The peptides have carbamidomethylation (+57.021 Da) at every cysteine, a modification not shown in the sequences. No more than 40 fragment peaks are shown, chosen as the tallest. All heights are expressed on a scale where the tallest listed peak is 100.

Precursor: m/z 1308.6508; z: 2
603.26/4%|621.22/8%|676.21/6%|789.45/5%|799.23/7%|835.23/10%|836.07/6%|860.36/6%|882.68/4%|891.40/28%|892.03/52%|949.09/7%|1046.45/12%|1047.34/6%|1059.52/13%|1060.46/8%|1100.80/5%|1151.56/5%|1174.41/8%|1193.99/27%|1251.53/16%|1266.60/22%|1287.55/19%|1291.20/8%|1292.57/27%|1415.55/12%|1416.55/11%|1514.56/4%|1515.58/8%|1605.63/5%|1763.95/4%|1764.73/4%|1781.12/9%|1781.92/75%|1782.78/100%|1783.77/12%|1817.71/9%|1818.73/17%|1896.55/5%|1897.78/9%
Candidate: DDVSGFVDPGLVLQDAQALHEAGEK[Label:13C(6)]
ID confidence: 0.99
Mods: a heavy SILAC label on K25 | Molecular formula: C107[13C]6H176N30O41 | Calculated mass: 2615.2811 Da | Precursor error: +2.3 ppm | Matched intensity: 59% | Bond coverage: 12 of 24 | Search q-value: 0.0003 | Protein match: Annexin A8 (Anxa8, O35640) | Location: 168-192 | Observed mass: 2615.287 Da | Stretches of unproven order: V3-S4, G5-F6, P9-V12, L13-Q14, A16-Q17, H20-K25
What each peak is: b6-H2O (603.26), b6 (621.22), y6 (676.21), y7 (789.45), b8 (835.23), b8 iso1 (836.07), y8 (860.36), y17^2 (891.40), y18^2 (949.09), y10 (1059.52), y10 iso1 (1060.46), y21^2 (1100.80), y11 (1174.41), y23^2 (1193.99), y24^2 (1251.53), y13 (1415.55), y13 iso1 (1416.55), y17-H2O (1763.95), y17 (1781.92), y17 iso1 (1782.78)

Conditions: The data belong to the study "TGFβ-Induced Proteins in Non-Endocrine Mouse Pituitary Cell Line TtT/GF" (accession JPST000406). Organism(s): Mus musculus. The sample: strain: TtT/GF; material: cultured cells; silac mix: vehicle (light) and TGFβ (heavy); fraction: fraction 1. Enzyme: trypsin. These spectra were measured on LTQ Orbitrap. Fragment masses are of low resolution, good to about 0.5 m/z.